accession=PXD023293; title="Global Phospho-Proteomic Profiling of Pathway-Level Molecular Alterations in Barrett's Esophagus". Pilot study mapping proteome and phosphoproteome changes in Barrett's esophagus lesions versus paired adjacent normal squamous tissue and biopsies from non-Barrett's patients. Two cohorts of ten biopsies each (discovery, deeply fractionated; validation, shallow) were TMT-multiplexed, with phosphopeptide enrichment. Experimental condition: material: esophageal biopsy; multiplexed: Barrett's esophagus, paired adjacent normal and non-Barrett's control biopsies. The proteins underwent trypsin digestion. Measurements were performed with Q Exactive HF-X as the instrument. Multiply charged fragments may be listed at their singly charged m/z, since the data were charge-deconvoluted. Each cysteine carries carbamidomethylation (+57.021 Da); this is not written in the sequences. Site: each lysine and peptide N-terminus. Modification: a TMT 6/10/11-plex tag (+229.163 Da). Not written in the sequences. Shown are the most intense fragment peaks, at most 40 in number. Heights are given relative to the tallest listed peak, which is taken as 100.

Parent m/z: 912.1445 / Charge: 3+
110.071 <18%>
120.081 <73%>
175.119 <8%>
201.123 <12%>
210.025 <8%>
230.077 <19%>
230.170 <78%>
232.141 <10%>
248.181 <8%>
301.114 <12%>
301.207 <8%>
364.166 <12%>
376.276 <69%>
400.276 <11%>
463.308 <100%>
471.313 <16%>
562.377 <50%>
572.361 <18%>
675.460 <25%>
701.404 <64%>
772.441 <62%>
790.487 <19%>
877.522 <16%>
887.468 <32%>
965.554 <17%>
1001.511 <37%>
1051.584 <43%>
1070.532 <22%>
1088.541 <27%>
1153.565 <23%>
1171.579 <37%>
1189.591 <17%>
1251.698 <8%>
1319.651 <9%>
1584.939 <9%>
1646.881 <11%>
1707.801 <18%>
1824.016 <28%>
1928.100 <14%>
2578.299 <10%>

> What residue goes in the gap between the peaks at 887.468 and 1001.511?
Spacing 114.043 -> asparagine (N), residue mass 114.043.

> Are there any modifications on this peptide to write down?
Yes, deamidation on N7.

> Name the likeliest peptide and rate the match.
AVATEAN(deam)NSTFFSISSSDLVSK [95%]

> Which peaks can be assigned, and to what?
| m/z | ion |
|---|---|
| 376.276 | y1 |
| 463.308 | y2 |
| 562.377 | y3 |
| 675.460 | y4 |
| 790.487 | y5 |
| 877.522 | y6 |
| 1051.584 | y8 |
| 1251.698 | y10 |
| 1646.881 | y13 |
| 301.207 | b1 |
| 400.276 | b2 |
| 471.313 | b3 |
| 572.361 | b4 |
| 701.404 | b5 |
| 772.441 | b6 |
| 887.468 | b7 |
| 1001.511 | b8 |
| 1088.541 | b9 |
| 1189.591 | b10 |
| 1070.532 | b9-H2O |
| 1171.579 | b10-H2O |
| 201.123 | int. SI |
| 230.077 | int. N(deam)N |
| 301.114 | int. AN(deam)N |
| 120.081 | imm F |
| 230.170 | cleaved tag |

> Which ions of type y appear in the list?
y1, y2, y3, y4, y5, y6, y8, y10 and y13.

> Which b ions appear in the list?
b1, b2, b3, b4, b5, b6, b7, b8, b9 and b10.